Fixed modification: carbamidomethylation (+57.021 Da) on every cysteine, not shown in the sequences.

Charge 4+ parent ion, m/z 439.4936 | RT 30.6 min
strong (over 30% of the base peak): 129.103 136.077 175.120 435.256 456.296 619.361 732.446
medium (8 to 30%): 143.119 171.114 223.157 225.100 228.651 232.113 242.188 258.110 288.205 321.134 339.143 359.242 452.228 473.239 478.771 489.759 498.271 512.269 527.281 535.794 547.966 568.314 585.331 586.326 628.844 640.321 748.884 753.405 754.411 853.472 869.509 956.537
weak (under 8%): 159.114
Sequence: IKQESVNSHIYPAIR
Chance of being right: 0.99
Mods: none
Formula: C78H127N23O23
Monoisotopic mass: 1753.9475 Da
Bonds covered: 13 of 14
Precursor neutral mass: 1753.945 Da
Annotated peaks:
456.296  y4
619.361  y5
732.446  y6
136.077  immonium Y
435.256  y7^2
175.120  y1
359.242  y3
535.794  y9^2
228.651  y4^2
288.205  y2
339.143  internal-NSH
547.966  y14^3
512.269  b9^2
586.326  b5
869.509  y7
225.100  internal-SH
527.281  y9-NH3^2
478.771  y8^2
585.331  y10^2
748.884  y13-NH3^2
242.188  b2
452.228  internal-NSHI
628.844  y11^2
473.239  internal-KQES
956.537  y8
568.314  b5-H2O
258.110  internal-QE
321.134  internal-NSH-H2O

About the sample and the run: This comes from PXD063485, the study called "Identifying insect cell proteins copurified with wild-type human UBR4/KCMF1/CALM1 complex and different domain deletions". Sample origin: Trichoplusia ni. Sample details: strain: High Five cells; material: purified recombinant human UBR4/KCMF1/CALM1 complex with copurified insect proteins; extract: HisTrap affinity and size-exclusion purification. For digestion, trypsin was used. Mass spectrometer Orbitrap Exploris 480, fragmentation HCD.